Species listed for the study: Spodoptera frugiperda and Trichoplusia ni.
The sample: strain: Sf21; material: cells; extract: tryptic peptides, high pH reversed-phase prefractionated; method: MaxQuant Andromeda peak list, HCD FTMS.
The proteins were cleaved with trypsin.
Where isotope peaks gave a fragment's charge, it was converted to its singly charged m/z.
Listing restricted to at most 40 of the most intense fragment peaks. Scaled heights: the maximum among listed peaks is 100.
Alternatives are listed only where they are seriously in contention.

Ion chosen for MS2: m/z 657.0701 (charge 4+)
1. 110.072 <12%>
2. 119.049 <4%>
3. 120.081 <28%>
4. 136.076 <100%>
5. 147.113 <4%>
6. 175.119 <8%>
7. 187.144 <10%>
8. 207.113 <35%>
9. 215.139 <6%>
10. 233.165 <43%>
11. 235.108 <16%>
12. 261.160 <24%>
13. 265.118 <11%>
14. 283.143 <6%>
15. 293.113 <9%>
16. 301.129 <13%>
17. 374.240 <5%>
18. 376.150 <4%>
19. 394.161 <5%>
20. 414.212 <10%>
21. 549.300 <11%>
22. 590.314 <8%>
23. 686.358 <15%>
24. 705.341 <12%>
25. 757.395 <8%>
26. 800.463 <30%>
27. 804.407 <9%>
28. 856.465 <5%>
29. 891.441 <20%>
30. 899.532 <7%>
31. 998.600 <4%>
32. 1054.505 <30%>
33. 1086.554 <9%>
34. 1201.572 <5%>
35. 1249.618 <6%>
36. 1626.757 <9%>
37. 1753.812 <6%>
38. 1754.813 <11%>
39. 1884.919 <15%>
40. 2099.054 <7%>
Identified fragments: 110.07 is imm H, 136.08 is imm Y, 175.12 is y1+, 187.14 is int. TL-CO, 207.11 is a2+, 215.14 is int. TL, 235.11 is b2+, 265.12 is int. YT, 293.11 is int. YE, 301.13 is int. HY, 376.15 is int. YET-H2O, 394.16 is int. YET, 549.30 is y5+, 686.36 is y6+, 757.40 is y7+, 856.47 is y8+, 1086.55 is y10+, 1249.62 is y11+, 1626.76 is y14-NH3+, 1753.81 is y15-H2O+, 1754.81 is y15-NH3+, 1884.92 is y16+, 2099.05 is y18+
What it could be: {"YAYETLLQQEHYTEVAHSTSVR": "fairly high, 90%"}
Modifications: none; Chemical formula: C116H173N31O39; Matched intensity: 57%; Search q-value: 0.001; Observed mass: 2624.251 Da